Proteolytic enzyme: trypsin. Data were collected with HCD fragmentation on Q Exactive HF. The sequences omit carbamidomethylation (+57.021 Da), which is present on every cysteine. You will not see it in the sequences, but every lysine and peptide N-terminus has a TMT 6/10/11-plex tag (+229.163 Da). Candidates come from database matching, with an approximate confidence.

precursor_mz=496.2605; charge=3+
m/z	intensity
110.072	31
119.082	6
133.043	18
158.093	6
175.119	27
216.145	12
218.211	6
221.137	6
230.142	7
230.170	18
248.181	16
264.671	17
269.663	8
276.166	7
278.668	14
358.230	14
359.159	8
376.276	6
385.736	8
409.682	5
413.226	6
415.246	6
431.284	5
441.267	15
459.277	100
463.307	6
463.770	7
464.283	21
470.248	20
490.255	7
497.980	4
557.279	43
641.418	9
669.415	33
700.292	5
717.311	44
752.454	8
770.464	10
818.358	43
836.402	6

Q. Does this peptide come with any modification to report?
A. No reportable modification.

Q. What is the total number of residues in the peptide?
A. Residue count: 11.

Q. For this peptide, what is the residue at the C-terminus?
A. Arginine (R)

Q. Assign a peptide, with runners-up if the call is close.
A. QTPLTCSGHTR
Probability correct: 99%

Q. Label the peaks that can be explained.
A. {"110.072": "H immonium", "133.043": "C(cam) immonium", "158.093": "y1-NH3", "175.119": "y1", "230.170": "intact tag", "276.166": "y2", "358.230": "b1", "359.159": "y6++", "409.682": "y7++", "413.226": "y3", "431.284": "a2", "441.267": "b2-H2O", "459.277": "b2", "470.248": "y4", "490.255": "prec-H2O+++", "557.279": "y5", "641.418": "a4", "669.415": "b4", "717.311": "y6", "752.454": "b5-H2O", "770.464": "b5", "818.358": "y7"}

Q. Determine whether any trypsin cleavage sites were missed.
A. None.

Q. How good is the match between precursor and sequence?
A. The computed m/z is 496.2593; the error is therefore +2.4 ppm.

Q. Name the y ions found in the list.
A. y1, y2, y3, y4, y5, y6 and y7.

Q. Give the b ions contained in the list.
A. b1, b2, b4 and b5.